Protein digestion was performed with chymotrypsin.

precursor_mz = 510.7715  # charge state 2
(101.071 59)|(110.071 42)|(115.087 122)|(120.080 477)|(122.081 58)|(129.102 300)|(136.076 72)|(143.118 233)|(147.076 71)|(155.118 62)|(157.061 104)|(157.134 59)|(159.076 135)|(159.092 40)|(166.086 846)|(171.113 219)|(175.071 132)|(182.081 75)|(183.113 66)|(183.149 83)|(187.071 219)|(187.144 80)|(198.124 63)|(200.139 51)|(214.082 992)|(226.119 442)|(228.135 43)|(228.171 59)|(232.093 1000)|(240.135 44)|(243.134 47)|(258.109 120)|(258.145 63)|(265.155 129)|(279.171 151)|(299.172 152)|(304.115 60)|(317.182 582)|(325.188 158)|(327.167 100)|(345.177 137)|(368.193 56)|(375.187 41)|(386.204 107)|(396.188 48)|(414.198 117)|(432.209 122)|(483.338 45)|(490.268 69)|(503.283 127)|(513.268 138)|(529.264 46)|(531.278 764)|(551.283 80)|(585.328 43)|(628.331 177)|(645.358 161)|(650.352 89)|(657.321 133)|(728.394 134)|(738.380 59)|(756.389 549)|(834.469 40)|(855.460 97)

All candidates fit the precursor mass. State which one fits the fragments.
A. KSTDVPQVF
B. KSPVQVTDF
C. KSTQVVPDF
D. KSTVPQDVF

A; KSTDVPQVF. Per candidate, the matched b and y ions number 9 for A, 2 for B, 3 for C and 5 for D.

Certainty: 0.99
Explained peaks: 166.086 is y(1), 265.155 is y(2), 490.268 is y(4), 317.182 is b(3), 432.209 is b(4), 531.278 is b(5), 628.331 is b(6), 756.389 is b(7), 855.460 is b(8), 198.124 is b(2)-H2O, 299.172 is b(3)-H2O, 414.198 is b(4)-H2O, 513.268 is b(5)-H2O, 738.380 is b(7)-H2O, 503.283 is a(5), 728.394 is a(7), 304.115 is internal-STD, 325.188 is internal-VPQ, 101.071 is imm Q, 120.080 is imm F